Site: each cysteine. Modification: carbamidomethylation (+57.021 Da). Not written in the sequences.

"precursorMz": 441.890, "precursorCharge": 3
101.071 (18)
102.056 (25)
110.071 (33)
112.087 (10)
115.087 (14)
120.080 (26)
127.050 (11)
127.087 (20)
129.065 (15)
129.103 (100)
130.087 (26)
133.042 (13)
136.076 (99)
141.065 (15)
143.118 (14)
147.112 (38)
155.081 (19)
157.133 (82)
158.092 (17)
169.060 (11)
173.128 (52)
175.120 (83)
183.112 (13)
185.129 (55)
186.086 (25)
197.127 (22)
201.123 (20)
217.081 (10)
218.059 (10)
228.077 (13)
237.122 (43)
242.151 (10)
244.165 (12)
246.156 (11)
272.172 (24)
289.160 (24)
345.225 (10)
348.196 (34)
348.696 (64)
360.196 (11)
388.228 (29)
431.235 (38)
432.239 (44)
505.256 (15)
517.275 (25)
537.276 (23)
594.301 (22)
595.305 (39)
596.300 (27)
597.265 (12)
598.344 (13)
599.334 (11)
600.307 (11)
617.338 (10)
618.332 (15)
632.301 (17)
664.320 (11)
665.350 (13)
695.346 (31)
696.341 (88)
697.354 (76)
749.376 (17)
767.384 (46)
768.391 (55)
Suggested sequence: KIYGETDEVNR
ID confidence: 99%
Not ruled out: nothing close
PTMs: none; Formula: C56H90N16O21; Monoisotopic mass: 1322.6466 Da; Share of listed intensity explained: 18%; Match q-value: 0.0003; Protein: Magnesium protoporphyrin IX methyltransferase, chloroplastic (CHLM, Q9SW18); Organism: Arabidopsis thaliana; Observed mass: 1322.648 Da
Peak labels:
102.056	imm. E
112.087	imm. R-NH3
136.076	imm. Y
158.092	y1-NH3
175.120	y1
289.160	y2
388.228	y3
517.275	y4
632.301	y5

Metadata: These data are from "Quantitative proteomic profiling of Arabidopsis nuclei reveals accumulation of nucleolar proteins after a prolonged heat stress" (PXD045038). Species: Arabidopsis thaliana. The study asks how heat stress changes the nuclear proteome of Arabidopsis seedlings. Nuclei were isolated from 15-day-old Col-0 seedlings at 22 °C, after 37 °C for 4 h or 24 h, and after 24 h recovery at 22 °C, with three biological replicates each, and analysed by label-free quantification. Recorded for this sample: strain: Col-0; material: seedling nuclei; time: 15-day-old seedlings; medium: MS medium with 1% sucrose; extract: nuclear protein extract. Protease: trypsin. MS used: Q Exactive Plus.